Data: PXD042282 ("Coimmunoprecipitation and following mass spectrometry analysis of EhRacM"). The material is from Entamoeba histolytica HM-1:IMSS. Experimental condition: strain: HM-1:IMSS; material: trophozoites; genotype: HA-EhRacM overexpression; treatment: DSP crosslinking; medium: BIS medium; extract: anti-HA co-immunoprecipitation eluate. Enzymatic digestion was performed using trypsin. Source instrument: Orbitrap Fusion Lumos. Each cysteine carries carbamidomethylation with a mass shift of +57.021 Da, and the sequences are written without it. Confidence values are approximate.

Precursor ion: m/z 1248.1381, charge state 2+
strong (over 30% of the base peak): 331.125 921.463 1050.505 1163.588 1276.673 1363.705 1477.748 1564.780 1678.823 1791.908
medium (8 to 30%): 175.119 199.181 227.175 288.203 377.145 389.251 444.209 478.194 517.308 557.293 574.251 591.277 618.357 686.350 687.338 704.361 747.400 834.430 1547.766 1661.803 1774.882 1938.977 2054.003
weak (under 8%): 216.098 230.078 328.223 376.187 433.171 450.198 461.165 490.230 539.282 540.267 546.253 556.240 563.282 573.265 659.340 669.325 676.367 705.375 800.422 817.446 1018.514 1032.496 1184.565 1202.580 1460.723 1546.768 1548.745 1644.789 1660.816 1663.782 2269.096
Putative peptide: IITNDFLNSNSLIESSETQTLR, almost certain, 99%
Monoisotopic mass: 2494.2551 Da
Matched intensity: 89%
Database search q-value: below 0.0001
From protein: 4-alpha-glucanotransferase (EHI_084680, C4M1J9)
Residues: 696-717
Neutral mass: 2494.262 Da
Peak annotations: y1 at 175.119 | y2 at 288.203 | y3 at 389.251 | y4 at 517.308 | y5 at 618.357 | y6 at 747.400 | y7 at 834.430 | y8 at 921.463 | y9 at 1050.505 | y10 at 1163.588 | y11 at 1276.673 | y12 at 1363.705 | y13 at 1477.748 | y14 at 1564.780 | y15 at 1678.823 | y16 at 1791.908 | y17 at 1938.977 | y18 at 2054.003 | y20 at 2269.096 | b2 at 227.175 | b3 at 328.223 | b5 at 557.293 | b6 at 704.361 | b7 at 817.446 | b9 at 1018.514 | y9-H2O at 1032.496 | y13-NH3 at 1460.723 | y14-H2O at 1546.768 | y14-NH3 at 1547.766 | y15-H2O at 1660.816 | y15-NH3 at 1661.803 | y16-NH3 at 1774.882 | b5-H2O at 539.282 | b5-NH3 at 540.267 | b6-H2O at 686.350 | b6-NH3 at 687.338 | b7-NH3 at 800.422 | a2 at 199.181 | a6 at 676.367 | internal TN at 216.098 | internal ND at 230.078 | internal TND at 331.125 | internal DFL at 376.187 | internal NDF at 377.145 | internal ITND at 444.209 | internal TNDF at 478.194 | internal NDFL at 490.230